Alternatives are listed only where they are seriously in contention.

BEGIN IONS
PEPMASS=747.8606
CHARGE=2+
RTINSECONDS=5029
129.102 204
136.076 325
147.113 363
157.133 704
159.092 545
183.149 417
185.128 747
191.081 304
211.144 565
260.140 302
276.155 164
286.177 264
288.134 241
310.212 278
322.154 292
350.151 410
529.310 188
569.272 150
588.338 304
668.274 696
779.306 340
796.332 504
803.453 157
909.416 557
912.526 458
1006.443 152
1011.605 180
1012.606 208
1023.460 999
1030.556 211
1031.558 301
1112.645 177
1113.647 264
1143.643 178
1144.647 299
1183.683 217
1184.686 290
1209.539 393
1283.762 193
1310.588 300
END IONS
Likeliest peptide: LATWNLQGC[Methylthio]SVEK
Probability correct: 99%
Alternative assignments: none found
Mods: methylthio (MMTS) blocking on C9
Formula: C64H103N17O20S2
Precursor mass error: +4.0 ppm
Matched intensity: 54%
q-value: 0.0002
From protein: Endonuclease/exonuclease/phosphatase family domain-containing protein 1 (Eepd1, Q5XI74)
Taxon: Rattus norvegicus
Observed mass: 1493.707 Da
Order not fixed by the main ion series: L1-A2, G8-V11
Peak labels:
147.11  y1
276.16  y2
668.27  y6
796.33  y7
909.42  y8
1023.46  y9
1209.54  y10
1310.59  y11
185.13  b2
286.18  b3
129.10  y1-18
779.31  y7-17
569.27  b5-17
157.13  a2
260.14  int TW-28
288.13  int TW
159.09  W immonium

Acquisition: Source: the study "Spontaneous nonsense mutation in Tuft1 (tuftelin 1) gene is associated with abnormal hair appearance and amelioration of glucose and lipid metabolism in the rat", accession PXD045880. The sample originates from Rattus norvegicus. Conditions of this sample: strain: BXH6 recombinant inbred; material: liver; genotype: Tuft1 nonsense mutant. Proteins were cut into peptides with trypsin. Fragmentation by HCD; spectra measured on Orbitrap Exploris 480.